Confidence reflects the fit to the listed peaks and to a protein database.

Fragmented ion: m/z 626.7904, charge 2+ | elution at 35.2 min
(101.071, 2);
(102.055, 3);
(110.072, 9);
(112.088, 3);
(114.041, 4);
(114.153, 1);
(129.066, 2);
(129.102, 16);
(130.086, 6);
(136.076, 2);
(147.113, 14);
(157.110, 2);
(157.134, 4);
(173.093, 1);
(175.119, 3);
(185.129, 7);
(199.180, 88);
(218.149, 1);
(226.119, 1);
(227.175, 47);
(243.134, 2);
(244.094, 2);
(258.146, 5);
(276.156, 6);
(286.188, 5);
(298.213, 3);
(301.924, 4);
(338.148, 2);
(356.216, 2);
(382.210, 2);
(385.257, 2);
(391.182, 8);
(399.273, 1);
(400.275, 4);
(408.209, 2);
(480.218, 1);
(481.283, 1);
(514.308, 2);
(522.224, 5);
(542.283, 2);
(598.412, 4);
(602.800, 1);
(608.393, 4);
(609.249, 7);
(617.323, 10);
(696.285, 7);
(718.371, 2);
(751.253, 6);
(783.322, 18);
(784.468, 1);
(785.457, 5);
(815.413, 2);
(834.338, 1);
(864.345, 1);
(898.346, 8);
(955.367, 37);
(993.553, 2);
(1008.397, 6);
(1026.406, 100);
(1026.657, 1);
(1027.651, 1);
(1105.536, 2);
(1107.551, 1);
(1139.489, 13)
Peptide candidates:
- ILAGDSSSMDEK (prob. 0.99)
PTMs: none
Theoretical neutral mass: 1251.5653 Da
Share of listed intensity explained: 80%
Bond coverage: 11 of 11
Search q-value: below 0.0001
From protein: Protein unc-13 homolog C (Unc13c, Q8K0T7)
Protein positions: 987-998
Organism: Mus musculus
Fragment assignments:
(101.071, 2) internal-AG-CO;
(102.055, 3) imm(E);
(110.072, 9) unknown;
(112.088, 3) unknown;
(114.041, 4) unknown;
(114.153, 1) unknown;
(129.066, 2) internal-AG;
(129.102, 16) y1-H2O;
(130.086, 6) y1-NH3;
(136.076, 2) unknown;
(147.113, 14) y1;
(157.110, 2) unknown;
(157.134, 4) internal-LA-CO;
(173.093, 1) unknown;
(175.119, 3) unknown;
(185.129, 7) internal-LA;
(199.180, 88) a2;
(218.149, 1) unknown;
(226.119, 1) unknown;
(227.175, 47) b2;
(243.134, 2) unknown;
(244.094, 2) internal-AGD;
(258.146, 5) y2-H2O;
(276.156, 6) y2;
(286.188, 5) unknown;
(298.213, 3) b3;
(301.924, 4) unknown;
(338.148, 2) unknown;
(356.216, 2) unknown;
(382.210, 2) unknown;
(385.257, 2) unknown;
(391.182, 8) y3;
(399.273, 1) unknown;
(400.275, 4) unknown;
(408.209, 2) unknown;
(480.218, 1) unknown;
(481.283, 1) unknown;
(514.308, 2) unknown;
(522.224, 5) y4;
(542.283, 2) unknown;
(598.412, 4) unknown;
(602.800, 1) unknown;
(608.393, 4) unknown;
(609.249, 7) y5;
(617.323, 10) unknown;
(696.285, 7) y6;
(718.371, 2) unknown;
(751.253, 6) unknown;
(783.322, 18) y7;
(784.468, 1) unknown;
(785.457, 5) unknown;
(815.413, 2) unknown;
(834.338, 1) unknown;
(864.345, 1) unknown;
(898.346, 8) y8;
(955.367, 37) y9;
(993.553, 2) unknown;
(1008.397, 6) y10-H2O;
(1026.406, 100) y10;
(1026.657, 1) unknown;
(1027.651, 1) unknown;
(1105.536, 2) unknown;
(1107.551, 1) unknown;
(1139.489, 13) y11

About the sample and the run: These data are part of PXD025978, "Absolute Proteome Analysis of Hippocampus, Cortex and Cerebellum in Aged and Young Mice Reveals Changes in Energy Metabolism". The specimen is from Mus musculus. Sample details: strain: C57BL/10J; extract: SDS lysate, MED FASP LysC and trypsin digest. Protease used: trypsin. Peptides were fragmented with HCD and the spectra were recorded on Q Exactive HF.